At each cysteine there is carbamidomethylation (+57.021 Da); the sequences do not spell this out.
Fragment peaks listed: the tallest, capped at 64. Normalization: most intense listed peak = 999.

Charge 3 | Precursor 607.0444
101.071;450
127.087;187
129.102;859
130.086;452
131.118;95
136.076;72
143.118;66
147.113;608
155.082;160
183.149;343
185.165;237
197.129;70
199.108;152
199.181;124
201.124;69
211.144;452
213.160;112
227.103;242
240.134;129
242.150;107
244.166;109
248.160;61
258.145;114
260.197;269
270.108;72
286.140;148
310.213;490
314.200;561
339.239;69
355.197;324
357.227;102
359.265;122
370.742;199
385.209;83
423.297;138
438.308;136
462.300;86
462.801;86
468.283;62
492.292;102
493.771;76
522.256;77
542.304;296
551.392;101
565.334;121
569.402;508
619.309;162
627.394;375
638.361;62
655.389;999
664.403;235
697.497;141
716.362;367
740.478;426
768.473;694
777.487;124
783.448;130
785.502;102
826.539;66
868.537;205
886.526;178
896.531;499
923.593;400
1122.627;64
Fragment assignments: 147.113 = y1 +K | 260.197 = y2 +L | 359.265 = y3 +V | 569.402 = y5 +PI | 697.497 = y6 +K | 826.539 = y7 +E | 923.593 = y8 +P | 462.300 = y8(2+) | 201.124 = b2 +LS | 357.227 = b3 +R | 542.304 = b5 +QG | 655.389 = b6 +L | 768.473 = b7 +L | 896.531 = b8 +Q | 1122.627 = b10 +PE | 129.102 = y1-H2O | 130.086 = y1-NH3 | 638.361 = b6-NH3 | 627.394 = a6 | 740.478 = a7 | 868.537 = a8 | 310.213 = internal-PIV | 339.239 = internal-KPI | 355.197 = internal-PEK | 423.297 = internal-PIVL | 438.308 = internal-KPIV | 468.283 = internal-EKPI | 565.334 = internal-PEKPI | 664.403 = internal-PEKPIV | 101.071 = imm Q | 462.801 = y8(2+)+i
Hits:
1. LSRQGLLQPEKPIVLK, probability 0.50
2. LSRQGILQPEKPIVLK, probability 0.50

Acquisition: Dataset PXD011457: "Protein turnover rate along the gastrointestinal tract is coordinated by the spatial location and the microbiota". Taxon: Mus musculus. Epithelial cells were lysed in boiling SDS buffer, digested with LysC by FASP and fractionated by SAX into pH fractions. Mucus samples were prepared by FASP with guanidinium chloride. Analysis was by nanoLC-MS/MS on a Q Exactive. Sample details: fraction: SAX fraction pH 11. Ions fragmented via HCD.